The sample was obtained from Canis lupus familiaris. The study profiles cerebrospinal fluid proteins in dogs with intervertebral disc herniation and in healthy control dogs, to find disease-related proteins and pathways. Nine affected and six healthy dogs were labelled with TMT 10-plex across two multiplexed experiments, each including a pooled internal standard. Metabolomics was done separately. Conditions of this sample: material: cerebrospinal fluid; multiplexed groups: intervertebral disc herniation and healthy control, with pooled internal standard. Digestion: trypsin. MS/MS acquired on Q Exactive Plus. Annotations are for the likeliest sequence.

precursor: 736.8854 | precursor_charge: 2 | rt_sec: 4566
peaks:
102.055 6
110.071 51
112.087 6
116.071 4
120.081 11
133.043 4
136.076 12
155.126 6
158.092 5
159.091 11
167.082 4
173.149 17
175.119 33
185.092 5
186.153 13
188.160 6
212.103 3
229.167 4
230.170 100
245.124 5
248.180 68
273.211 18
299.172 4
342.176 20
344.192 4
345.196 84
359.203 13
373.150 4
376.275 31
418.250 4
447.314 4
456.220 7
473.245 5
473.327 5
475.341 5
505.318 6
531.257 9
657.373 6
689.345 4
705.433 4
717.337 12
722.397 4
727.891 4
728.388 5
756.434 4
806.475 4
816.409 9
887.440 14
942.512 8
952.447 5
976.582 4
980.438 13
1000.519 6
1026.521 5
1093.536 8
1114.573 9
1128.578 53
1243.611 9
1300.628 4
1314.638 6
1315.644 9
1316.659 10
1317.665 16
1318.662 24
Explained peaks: 175.119 is y1 +R, 359.203 is y3 +PS, 473.245 is y4 +N, 657.373 is y6 +AL, 756.434 is y7 +V, 942.512 is y8 +W, 1128.578 is y10 +GE, 345.196 is b1 +[TMT6plex]-N[Deamidated], 531.257 is b3 +GE, 717.337 is b4 +W, 816.409 is b5 +V, 887.440 is b6 +A, 1000.519 is b7 +L, 1114.573 is b8 +N, 158.092 is y1-NH3, 245.124 is y2-NH3, 342.176 is y3-NH3, 456.220 is y4-NH3, 689.345 is a4, 299.172 is internal ALN, 373.150 is internal GEW, 102.055 is imm E, 112.087 is imm R-NH3, 159.091 is imm W, 230.170 is intact tag
Putative peptide: [TMT6plex]-N[Deamidated]GEWVALNPSR
Probability correct: 99%
Modified residues: a TMT 6/10/11-plex tag on the N-terminus and deamidation on N1 | Error: -4.1 ppm | Explained intensity: 51% | Cleavages seen: 8 of 10 | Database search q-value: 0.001 | Protein: Complement factor H (CFH, A0A8C0S2A6) | Location: 68-78 | Species: Canis lupus | Neutral mass: 1471.756 Da | Order not fixed by the main ion series: G2-E3, P9-S10